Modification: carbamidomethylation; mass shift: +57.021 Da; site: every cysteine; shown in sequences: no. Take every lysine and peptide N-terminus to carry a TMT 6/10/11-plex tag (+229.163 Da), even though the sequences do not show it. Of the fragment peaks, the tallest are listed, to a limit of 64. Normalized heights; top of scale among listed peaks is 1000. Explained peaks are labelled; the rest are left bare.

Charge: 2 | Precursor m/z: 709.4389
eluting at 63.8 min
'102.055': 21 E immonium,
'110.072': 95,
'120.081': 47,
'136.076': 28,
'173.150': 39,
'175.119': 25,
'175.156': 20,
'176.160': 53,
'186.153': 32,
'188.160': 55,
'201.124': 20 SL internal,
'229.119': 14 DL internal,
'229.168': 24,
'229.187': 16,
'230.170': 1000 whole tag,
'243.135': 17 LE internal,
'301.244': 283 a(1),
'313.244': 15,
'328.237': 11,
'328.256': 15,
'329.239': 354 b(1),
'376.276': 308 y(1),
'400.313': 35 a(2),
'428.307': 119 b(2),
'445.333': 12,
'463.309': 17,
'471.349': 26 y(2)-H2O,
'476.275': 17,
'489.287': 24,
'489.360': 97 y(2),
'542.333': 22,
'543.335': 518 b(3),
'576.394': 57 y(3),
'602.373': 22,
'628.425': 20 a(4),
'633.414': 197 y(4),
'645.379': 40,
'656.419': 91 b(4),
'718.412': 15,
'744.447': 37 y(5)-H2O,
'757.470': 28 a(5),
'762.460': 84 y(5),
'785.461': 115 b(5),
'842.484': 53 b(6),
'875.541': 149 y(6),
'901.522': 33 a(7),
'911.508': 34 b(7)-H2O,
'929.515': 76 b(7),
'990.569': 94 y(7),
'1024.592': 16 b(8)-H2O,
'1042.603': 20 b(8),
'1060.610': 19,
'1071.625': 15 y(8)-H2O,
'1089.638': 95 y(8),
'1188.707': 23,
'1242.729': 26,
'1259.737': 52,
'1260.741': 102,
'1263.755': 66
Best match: VVDLEGSLK 99%
Molecular formula: C58[13C]8H114N12[15N]2O19 | Calculated monoisotopic mass: 1416.8594 Da | Share of listed intensity explained: 81% | Bond coverage: 8 of 8 | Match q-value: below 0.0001 | Protein: Leucine-rich repeat-containing protein 47 (Lrrc47, Q505F5) | Location: 553-561 | Protein's organism: Mus musculus | Order not shown by the fragments: none

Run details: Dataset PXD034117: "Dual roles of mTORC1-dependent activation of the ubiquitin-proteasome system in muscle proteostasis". The sample under study is from Mus musculus. Experimental condition: material: skeletal muscle. The peptides come from proteins digested with trypsin. MS/MS acquired on Q Exactive HF.